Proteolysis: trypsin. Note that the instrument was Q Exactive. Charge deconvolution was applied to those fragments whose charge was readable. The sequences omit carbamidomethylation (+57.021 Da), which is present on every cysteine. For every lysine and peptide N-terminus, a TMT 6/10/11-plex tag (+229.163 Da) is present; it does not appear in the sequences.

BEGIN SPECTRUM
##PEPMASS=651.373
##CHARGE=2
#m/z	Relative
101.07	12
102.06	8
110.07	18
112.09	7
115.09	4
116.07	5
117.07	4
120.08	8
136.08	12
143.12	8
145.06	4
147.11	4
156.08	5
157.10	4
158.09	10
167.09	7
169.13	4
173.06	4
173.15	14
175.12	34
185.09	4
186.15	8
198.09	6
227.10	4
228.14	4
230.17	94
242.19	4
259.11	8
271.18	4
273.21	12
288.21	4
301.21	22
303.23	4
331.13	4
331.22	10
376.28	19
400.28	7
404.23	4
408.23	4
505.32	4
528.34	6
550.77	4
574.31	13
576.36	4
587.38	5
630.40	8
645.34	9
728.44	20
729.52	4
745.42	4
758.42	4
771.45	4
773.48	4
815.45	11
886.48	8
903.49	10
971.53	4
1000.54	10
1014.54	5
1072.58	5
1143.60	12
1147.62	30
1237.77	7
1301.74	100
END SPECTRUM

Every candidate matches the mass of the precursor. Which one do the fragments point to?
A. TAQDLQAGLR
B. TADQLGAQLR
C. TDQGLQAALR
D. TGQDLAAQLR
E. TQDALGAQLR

Choice E, TQDALGAQLR. Series b and y, matched ions: 8 for A, 9 for B, 7 for C, 7 for D and 11 for E.

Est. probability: 99%
Peak identities: 175.12 is y1, 288.21 is y2, 728.44 is y7, 971.53 is y9, 331.22 is b1, 574.31 is b3, 645.34 is b4, 758.42 is b5, 815.45 is b6, 886.48 is b7, 1014.54 is b8, 158.09 is y1-NH3, 271.18 is y2-NH3, 303.23 is a1, 1301.74 is parent, 101.07 is Q immonium, 112.09 is R-NH3 immonium, 230.17 is intact tag